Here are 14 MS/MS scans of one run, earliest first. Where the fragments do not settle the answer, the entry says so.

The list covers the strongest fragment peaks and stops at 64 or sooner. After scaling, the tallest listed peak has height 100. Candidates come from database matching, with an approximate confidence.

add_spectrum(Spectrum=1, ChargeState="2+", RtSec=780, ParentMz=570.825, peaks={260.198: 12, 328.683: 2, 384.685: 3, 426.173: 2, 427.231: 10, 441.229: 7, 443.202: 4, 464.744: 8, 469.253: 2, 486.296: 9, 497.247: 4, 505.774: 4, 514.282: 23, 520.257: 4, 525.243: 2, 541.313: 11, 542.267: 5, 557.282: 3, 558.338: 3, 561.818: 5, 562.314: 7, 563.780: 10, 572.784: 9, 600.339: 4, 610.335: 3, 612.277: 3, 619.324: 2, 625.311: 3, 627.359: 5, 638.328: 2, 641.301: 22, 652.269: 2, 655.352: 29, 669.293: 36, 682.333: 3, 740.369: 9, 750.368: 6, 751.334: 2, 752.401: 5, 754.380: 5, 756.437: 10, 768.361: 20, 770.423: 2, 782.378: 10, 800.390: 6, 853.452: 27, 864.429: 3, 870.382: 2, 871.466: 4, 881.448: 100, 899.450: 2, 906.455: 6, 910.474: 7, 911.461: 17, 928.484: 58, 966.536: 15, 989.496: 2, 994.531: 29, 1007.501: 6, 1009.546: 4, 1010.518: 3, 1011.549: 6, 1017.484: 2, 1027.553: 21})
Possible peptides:
* IEKHFPELK (toss-up)
Measured neutral mass: 1139.635 Da
Fragment ions:
m/z 260.198: y2
m/z 441.229: b7^2
m/z 486.296: y4
m/z 505.774: y8-NH3^2
m/z 514.282: y8^2
m/z 542.267: int(EKHF)
m/z 561.818: prec-H2O^2
m/z 562.314: prec-NH3^2
m/z 627.359: a5
m/z 638.328: b5-NH3
m/z 655.352: b5
m/z 752.401: b6
m/z 770.423: y6
m/z 853.452: a7
m/z 864.429: b7-NH3
m/z 881.448: b7
m/z 966.536: a8
m/z 994.531: b8
m/z 1009.546: y8-H2O
m/z 1010.518: y8-NH3
m/z 1027.553: y8

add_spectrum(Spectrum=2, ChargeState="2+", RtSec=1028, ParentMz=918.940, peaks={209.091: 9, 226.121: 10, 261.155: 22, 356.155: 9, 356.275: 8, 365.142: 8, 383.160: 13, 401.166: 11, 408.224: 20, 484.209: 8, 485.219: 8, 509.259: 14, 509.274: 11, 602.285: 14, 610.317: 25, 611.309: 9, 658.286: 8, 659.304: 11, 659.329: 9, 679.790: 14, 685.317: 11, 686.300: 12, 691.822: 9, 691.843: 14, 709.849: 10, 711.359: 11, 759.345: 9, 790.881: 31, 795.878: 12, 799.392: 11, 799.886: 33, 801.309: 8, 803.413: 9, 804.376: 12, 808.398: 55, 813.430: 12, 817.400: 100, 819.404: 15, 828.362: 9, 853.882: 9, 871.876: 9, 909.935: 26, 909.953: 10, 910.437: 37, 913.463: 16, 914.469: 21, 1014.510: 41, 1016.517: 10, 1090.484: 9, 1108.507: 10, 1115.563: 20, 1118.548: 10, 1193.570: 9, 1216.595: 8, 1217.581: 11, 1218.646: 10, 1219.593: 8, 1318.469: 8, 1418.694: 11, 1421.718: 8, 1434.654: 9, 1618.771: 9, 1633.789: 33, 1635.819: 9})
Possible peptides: no peptide assigned
Measured neutral mass: 1835.865 Da

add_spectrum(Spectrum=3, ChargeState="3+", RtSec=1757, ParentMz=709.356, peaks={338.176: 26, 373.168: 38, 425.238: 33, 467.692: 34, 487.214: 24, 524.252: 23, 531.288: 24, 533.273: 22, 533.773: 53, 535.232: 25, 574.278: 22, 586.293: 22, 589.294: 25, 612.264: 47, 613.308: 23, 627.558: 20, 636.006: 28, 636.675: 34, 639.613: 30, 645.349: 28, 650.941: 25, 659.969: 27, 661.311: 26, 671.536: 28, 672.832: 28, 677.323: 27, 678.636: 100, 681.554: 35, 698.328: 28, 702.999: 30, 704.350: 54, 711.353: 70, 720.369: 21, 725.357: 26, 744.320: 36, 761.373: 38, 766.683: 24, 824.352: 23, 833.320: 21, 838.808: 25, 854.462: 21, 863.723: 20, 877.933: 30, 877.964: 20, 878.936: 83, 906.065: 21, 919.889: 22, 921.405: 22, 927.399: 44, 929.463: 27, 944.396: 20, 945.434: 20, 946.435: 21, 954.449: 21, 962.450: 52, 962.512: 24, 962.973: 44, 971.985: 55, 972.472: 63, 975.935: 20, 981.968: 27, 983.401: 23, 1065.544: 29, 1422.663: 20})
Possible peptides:
* KQHLTNDDIVSNTENIER (toss-up)
Measured neutral mass: 2125.046 Da
Fragment ions:
m/z 531.288: y4
m/z 533.273: b9^2
m/z 725.357: b13-NH3^2
m/z 761.373: y6
m/z 945.434: y8-NH3
m/z 946.435: y8-NH3 isotope
m/z 962.450: y8
m/z 1065.544: b9

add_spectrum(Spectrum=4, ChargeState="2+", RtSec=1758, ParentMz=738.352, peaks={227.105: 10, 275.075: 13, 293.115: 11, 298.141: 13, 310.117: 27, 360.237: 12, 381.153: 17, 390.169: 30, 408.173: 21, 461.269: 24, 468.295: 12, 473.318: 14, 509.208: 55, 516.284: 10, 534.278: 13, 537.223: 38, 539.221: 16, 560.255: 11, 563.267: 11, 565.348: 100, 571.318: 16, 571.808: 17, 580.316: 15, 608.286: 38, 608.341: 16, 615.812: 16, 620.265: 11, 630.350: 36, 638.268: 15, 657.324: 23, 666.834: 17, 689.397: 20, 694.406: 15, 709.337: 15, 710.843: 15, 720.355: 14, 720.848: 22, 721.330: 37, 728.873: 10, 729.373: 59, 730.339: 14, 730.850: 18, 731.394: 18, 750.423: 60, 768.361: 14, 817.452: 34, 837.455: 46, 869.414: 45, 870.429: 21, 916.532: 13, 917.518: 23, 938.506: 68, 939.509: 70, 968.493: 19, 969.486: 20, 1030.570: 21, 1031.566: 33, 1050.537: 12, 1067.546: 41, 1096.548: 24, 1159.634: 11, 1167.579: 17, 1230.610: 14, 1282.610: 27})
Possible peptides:
* GHNAQVTC(cam)FSLNK (likely)
Measured neutral mass: 1474.689 Da
Fragment ions:
m/z 461.269: y4
m/z 608.286: b11^2
m/z 608.341: y5
m/z 768.361: y6
m/z 869.414: y7
m/z 968.493: y8
m/z 1096.548: y9
m/z 1167.579: y10

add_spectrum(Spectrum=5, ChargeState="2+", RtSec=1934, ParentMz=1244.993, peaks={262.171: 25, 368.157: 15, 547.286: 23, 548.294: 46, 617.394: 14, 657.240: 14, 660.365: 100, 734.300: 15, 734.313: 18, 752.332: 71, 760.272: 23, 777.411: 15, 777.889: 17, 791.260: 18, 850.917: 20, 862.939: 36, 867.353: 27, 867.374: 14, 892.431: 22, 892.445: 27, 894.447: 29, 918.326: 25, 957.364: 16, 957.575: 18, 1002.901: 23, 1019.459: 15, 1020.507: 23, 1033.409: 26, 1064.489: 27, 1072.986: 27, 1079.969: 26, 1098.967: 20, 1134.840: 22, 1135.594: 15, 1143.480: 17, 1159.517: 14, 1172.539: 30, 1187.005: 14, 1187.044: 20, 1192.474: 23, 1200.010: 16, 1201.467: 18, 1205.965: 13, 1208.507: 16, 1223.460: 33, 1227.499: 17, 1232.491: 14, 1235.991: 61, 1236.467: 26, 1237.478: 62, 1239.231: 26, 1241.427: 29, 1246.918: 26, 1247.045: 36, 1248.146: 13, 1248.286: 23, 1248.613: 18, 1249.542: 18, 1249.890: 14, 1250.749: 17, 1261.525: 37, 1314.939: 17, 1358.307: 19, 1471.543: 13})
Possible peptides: unidentified
Measured neutral mass: 2487.971 Da

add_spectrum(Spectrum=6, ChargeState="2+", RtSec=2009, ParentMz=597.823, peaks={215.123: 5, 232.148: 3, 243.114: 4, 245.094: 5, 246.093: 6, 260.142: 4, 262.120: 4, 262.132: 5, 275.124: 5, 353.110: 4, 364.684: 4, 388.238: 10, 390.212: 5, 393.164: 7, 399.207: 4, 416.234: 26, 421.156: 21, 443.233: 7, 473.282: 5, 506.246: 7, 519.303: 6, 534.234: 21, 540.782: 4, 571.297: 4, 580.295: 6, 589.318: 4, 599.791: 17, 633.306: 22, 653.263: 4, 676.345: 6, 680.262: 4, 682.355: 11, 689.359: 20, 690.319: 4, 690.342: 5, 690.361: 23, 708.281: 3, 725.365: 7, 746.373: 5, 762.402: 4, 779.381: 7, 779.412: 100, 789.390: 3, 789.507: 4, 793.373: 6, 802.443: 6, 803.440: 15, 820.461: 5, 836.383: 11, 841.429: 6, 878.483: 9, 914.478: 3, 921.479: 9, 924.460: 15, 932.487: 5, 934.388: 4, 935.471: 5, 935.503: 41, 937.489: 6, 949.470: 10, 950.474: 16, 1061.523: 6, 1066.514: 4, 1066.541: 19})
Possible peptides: unknown
Measured neutral mass: 1193.631 Da

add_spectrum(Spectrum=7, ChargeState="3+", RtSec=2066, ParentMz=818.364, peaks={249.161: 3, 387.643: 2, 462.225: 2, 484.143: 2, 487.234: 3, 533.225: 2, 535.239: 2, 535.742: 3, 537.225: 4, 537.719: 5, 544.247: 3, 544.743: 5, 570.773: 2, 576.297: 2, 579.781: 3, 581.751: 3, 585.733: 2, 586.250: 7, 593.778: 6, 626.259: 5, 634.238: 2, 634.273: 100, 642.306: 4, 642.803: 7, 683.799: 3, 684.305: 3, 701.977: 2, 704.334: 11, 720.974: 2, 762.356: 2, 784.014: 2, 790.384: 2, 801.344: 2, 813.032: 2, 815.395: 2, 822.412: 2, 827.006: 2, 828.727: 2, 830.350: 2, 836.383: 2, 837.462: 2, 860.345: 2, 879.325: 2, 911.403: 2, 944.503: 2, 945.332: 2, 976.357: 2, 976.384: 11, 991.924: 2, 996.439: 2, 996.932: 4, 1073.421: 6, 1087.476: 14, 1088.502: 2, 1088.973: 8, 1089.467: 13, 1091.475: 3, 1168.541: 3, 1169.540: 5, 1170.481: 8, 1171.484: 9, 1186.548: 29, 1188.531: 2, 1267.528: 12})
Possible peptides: no reliable match
Measured neutral mass: 2452.070 Da

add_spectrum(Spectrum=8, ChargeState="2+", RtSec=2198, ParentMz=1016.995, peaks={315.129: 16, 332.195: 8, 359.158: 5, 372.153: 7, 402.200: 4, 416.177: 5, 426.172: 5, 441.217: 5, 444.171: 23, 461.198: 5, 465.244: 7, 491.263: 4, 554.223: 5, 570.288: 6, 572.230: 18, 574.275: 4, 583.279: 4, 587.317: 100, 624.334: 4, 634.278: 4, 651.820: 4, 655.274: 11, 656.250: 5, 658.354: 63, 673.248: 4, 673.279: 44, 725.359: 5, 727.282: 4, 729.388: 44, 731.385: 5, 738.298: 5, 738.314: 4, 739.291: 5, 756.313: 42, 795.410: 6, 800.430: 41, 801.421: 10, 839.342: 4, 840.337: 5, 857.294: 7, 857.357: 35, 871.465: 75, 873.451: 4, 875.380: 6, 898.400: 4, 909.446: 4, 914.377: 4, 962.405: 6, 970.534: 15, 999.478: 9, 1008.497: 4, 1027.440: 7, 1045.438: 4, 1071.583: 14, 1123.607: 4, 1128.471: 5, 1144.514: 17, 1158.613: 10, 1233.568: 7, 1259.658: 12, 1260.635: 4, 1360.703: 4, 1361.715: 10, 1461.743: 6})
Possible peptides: unidentified
Measured neutral mass: 2031.975 Da

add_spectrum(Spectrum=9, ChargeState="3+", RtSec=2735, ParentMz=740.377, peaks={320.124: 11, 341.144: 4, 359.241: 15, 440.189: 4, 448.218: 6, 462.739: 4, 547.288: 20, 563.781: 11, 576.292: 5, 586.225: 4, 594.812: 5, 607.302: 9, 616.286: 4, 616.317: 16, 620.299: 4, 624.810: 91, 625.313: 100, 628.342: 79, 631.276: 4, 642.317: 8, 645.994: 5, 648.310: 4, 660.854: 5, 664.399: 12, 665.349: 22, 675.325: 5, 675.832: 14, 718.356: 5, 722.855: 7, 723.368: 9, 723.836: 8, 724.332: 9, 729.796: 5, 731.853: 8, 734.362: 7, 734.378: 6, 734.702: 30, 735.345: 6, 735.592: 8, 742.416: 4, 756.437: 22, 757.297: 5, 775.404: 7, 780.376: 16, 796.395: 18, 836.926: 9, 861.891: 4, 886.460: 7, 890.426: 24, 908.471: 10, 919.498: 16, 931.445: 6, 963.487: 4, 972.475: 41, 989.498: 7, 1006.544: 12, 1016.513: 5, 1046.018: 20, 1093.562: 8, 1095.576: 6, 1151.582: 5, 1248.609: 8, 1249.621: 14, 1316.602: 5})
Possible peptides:
* MKSTVDLDLAEKQFFYQR (toss-up)
Measured neutral mass: 2218.109 Da
Fragment ions:
m/z 448.218: b4
m/z 547.288: b5
m/z 665.349: y10^2
m/z 722.855: y11^2
m/z 734.378: prec-H2O^3
m/z 734.702: prec-NH3^3
m/z 775.404: b7
m/z 836.926: y13^2
m/z 886.460: y14^2
m/z 890.426: b8
m/z 1016.513: y7

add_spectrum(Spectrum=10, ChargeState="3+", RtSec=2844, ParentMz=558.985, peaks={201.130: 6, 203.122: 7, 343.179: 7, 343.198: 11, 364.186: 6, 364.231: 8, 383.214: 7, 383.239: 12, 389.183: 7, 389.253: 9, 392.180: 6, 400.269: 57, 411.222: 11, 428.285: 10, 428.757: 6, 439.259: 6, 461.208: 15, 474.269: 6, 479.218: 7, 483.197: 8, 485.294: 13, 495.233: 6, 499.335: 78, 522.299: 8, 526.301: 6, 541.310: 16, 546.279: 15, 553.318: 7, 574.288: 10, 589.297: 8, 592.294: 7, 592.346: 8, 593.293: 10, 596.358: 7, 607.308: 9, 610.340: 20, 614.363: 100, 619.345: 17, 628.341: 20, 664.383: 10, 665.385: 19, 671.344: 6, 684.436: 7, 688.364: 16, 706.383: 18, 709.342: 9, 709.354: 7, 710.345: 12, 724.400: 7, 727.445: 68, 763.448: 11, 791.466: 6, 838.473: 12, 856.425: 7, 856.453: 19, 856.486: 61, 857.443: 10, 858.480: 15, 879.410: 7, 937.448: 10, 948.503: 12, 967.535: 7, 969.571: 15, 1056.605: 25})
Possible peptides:
* IKDLYSVEIDVPKR (very likely)
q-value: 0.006 | Measured neutral mass: 1673.933 Da | Order taken from the database: I1-V7, P12-R14
Fragment ions:
m/z 364.186: int(LYS)
m/z 364.231: y6^2
m/z 383.239: y3-NH3
m/z 392.180: int(DLY)
m/z 400.269: y3
m/z 499.335: y4
m/z 522.299: b9-H2O^2
m/z 596.358: y5-H2O
m/z 614.363: y5
m/z 727.445: y6
m/z 838.473: y7-H2O
m/z 856.486: y7
m/z 948.503: b8

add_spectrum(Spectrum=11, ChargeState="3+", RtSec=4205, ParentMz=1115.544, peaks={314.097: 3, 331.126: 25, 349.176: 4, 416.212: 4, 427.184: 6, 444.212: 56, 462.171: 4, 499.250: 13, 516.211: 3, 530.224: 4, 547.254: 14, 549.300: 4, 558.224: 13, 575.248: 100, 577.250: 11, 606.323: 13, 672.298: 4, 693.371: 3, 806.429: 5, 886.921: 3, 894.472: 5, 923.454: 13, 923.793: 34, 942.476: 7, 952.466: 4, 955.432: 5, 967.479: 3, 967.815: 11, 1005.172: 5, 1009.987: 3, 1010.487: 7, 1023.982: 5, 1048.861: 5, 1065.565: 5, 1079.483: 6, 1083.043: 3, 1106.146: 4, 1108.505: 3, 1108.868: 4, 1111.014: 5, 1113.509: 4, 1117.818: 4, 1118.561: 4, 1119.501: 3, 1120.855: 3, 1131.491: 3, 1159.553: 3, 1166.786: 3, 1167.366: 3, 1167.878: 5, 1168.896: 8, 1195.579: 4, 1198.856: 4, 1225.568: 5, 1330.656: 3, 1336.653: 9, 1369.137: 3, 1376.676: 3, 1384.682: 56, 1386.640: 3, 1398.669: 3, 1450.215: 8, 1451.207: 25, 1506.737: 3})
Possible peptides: no reliable match
Measured neutral mass: 3343.610 Da

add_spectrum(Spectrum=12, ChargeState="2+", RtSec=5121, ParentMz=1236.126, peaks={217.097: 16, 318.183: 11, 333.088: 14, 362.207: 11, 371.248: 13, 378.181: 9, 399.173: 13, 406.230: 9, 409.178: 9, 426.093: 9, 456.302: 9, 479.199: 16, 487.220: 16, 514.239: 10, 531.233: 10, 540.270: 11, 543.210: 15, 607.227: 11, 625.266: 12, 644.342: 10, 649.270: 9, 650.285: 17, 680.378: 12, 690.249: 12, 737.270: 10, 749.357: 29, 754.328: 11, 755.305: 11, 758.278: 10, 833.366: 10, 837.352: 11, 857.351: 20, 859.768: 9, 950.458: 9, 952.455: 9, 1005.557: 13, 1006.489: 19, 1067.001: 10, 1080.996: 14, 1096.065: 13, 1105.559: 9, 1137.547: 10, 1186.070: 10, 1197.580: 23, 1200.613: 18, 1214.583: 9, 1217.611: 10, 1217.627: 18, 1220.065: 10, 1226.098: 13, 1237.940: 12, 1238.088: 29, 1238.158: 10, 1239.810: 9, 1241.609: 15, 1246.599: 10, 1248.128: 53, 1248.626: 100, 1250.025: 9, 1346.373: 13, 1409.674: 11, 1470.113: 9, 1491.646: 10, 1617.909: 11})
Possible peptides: not identified
Measured neutral mass: 2470.237 Da

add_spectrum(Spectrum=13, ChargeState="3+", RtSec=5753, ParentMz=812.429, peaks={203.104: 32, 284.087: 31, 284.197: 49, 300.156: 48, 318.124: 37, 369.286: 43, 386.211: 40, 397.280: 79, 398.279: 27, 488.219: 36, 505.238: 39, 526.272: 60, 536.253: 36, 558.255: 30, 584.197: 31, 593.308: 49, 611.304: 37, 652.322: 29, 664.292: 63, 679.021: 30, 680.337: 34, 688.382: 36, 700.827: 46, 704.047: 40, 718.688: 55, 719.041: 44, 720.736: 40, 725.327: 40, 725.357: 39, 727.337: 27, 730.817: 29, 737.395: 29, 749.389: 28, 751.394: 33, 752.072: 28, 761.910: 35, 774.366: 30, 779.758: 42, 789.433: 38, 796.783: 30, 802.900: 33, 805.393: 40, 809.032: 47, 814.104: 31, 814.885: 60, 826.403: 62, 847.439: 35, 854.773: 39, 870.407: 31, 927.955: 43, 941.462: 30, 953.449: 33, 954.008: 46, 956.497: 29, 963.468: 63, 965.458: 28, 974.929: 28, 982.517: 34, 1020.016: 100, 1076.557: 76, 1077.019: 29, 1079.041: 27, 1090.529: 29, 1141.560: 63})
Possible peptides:
* ALVLIAGFIHDVSNFIDSHPGGR (very likely)
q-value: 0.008 | Measured neutral mass: 2434.265 Da | Order taken from the database: A1-V3, G7-H10, D11-I16, D17-H19, P20-R23
Fragment ions:
m/z 284.197: b3
m/z 369.286: a4
m/z 386.211: y4
m/z 397.280: b4
m/z 700.827: y13^2
m/z 725.327: y7
m/z 927.955: y17^2
m/z 963.468: y18^2
m/z 1020.016: y19^2
m/z 1076.557: y20^2

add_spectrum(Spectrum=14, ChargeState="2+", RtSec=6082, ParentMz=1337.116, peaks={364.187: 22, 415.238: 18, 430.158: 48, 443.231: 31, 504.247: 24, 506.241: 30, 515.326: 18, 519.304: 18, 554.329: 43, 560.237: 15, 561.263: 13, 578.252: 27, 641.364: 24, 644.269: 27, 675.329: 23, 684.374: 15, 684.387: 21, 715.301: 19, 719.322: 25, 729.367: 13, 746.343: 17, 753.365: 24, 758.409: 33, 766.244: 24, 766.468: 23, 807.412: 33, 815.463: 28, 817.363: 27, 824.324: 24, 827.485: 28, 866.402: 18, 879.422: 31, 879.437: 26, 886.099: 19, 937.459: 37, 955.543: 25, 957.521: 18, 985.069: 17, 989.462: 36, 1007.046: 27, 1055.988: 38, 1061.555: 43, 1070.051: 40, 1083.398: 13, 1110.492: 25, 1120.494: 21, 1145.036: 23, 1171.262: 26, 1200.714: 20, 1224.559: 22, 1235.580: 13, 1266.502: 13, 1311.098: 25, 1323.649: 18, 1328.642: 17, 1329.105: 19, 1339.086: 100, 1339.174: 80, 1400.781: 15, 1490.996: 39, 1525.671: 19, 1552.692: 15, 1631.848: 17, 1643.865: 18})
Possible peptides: none found
Measured neutral mass: 2672.217 Da

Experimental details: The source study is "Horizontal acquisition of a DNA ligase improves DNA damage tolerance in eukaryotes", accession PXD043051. Sampled organism(s): Adineta vaga. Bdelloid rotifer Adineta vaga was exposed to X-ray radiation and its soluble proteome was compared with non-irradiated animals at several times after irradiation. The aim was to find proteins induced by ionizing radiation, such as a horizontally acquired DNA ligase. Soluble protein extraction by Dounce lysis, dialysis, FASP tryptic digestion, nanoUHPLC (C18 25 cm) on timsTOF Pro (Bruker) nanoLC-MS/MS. Experimental condition: material: whole animal soluble protein extract. Proteins were subjected to digestion with trypsin. Tandem mass spectra were obtained on timsTOF Pro.